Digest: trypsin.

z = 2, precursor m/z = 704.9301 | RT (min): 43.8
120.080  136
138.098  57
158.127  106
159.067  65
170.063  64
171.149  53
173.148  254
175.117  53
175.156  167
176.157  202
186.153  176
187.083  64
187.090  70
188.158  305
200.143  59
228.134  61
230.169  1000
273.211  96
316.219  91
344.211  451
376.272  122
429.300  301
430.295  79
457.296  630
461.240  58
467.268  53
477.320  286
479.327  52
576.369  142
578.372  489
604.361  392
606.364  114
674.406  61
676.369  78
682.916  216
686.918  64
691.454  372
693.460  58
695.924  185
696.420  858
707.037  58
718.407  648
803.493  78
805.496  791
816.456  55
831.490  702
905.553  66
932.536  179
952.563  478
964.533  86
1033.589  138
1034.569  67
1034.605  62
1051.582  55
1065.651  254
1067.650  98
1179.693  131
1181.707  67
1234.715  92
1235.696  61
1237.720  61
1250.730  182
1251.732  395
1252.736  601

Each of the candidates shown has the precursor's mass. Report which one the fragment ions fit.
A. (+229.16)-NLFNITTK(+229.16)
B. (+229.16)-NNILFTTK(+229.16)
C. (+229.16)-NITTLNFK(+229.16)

Best fit: A

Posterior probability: 99%
Labelled peaks: [(120.080, "F immonium"), (228.134, "int. NI"), (230.169, "tag ion"), (316.219, "a1"), (344.211, "b1"), (376.272, "y1"), (429.300, "a2"), (457.296, "b2"), (477.320, "y2"), (576.369, "a3"), (578.372, "y3"), (604.361, "b3"), (691.454, "y4"), (695.924, "precursor-H2O²⁺"), (696.420, "precursor-NH3²⁺"), (718.407, "b4"), (803.493, "a5"), (805.496, "y5"), (831.490, "b5"), (932.536, "b6"), (952.563, "y6"), (1033.589, "b7"), (1065.651, "y7")]